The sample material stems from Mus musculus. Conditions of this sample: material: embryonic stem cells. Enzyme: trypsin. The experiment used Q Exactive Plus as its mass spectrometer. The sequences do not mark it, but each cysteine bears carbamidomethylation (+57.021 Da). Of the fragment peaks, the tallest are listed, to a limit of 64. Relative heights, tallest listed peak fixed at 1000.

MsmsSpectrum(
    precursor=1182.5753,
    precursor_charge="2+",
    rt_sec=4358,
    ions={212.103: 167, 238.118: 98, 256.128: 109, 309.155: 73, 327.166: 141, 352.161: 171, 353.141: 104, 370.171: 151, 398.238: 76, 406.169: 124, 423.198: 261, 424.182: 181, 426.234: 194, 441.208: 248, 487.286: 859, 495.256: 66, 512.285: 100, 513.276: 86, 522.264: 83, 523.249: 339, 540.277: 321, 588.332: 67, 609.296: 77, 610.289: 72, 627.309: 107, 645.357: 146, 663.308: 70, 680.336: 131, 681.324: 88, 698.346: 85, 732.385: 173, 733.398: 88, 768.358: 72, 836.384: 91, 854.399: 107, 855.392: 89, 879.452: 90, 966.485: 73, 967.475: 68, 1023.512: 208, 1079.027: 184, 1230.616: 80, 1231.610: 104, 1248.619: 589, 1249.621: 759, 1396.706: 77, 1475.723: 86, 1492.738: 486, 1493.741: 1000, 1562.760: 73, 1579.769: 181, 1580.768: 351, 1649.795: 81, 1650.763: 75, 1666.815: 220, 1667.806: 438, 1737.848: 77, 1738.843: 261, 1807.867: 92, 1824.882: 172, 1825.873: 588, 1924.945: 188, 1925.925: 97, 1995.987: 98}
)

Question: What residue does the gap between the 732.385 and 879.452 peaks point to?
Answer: The distance between the peaks is 147.067, which fits the residue mass of phenylalanine (F), 147.068.

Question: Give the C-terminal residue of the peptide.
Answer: Residue: lysine (K).

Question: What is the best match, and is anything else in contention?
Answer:
* NPGTAVSASSPFPQGSFSGTPGSVK (0.99)

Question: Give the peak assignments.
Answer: 212.103 (b2), 238.118 (int(PGT-H2O)), 256.128 (int(PGT)), 327.166 (int(PGTA)), 352.161 (b4-H2O), 353.141 (b4-NH3), 370.171 (b4), 423.198 (b5-H2O), 424.182 (b5-NH3), 426.234 (int(PGTAV)), 441.208 (b5), 487.286 (y5), 512.285 (a6), 522.264 (b6-H2O), 523.249 (b6-NH3), 540.277 (b6), 588.332 (y6), 609.296 (b7-H2O), 610.289 (b7-NH3), 627.309 (b7), 645.357 (y7), 680.336 (b8-H2O), 681.324 (b8-NH3), 698.346 (b8), 732.385 (y8), 768.358 (b9-NH3), 854.399 (b10-H2O), 855.392 (b10-NH3), 879.452 (y9), 966.485 (y10), 1023.512 (y11), 1230.616 (y13-H2O), 1231.610 (y13-H2O M+1), 1248.619 (y13), 1249.621 (y13 M+1), 1475.723 (y15-NH3), 1492.738 (y15), 1562.760 (y16-NH3), 1579.769 (y16), 1649.795 (y17-NH3), 1666.815 (y17), 1667.806 (y17 M+1), 1737.848 (y18), 1824.882 (y19)